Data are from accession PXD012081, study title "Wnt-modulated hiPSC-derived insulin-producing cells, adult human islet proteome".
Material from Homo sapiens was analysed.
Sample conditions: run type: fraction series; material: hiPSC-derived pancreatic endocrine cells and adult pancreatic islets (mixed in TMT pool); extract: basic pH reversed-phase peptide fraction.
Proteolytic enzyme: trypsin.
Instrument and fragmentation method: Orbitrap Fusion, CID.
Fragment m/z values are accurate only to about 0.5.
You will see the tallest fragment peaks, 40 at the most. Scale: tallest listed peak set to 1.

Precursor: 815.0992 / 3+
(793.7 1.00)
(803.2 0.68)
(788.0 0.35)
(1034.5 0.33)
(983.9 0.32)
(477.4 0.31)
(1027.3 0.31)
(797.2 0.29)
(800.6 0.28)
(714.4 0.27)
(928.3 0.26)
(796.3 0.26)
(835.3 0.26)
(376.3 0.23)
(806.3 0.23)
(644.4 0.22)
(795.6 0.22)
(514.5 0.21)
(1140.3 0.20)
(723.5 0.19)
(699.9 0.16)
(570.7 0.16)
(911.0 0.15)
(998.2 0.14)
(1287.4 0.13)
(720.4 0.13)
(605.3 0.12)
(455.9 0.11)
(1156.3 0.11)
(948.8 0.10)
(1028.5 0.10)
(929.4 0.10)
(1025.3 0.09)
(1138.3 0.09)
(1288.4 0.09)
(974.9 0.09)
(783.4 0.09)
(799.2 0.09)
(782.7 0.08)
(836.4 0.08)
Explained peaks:
mz,ion
376.3,y1
477.4,y2
570.7,b9²⁺
605.3,y4
644.4,b10²⁺
714.4,b12-H2O²⁺ or b5
720.4,y5
723.5,b12²⁺
797.2,b6-H2O
835.3,y6
836.4,y6+i
928.3,b7
929.4,b7+i
948.8,b16²⁺
974.9,b17-H2O²⁺
983.9,b17²⁺
998.2,y7
1025.3,b18-H2O²⁺
1027.3,b8
1034.5,b18²⁺
1156.3,y9
1287.4,b10
1288.4,b10+i
Suggested sequence: [+229.1629]-AIQDGTIVLM[+15.9949]GTYDDGATK[+229.1629] (99%)
Formula: C100[13C]8H177N23[15N]2O36S
Calculated mass: 2442.2718 Da
Backbone bonds with an ion: 11 of 18
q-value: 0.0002
From protein: Protein FAM3C (FAM3C, Q92520)
Position in protein: 138-156
Taxon: Homo sapiens
Order taken from the database: A1-I7, G11-T12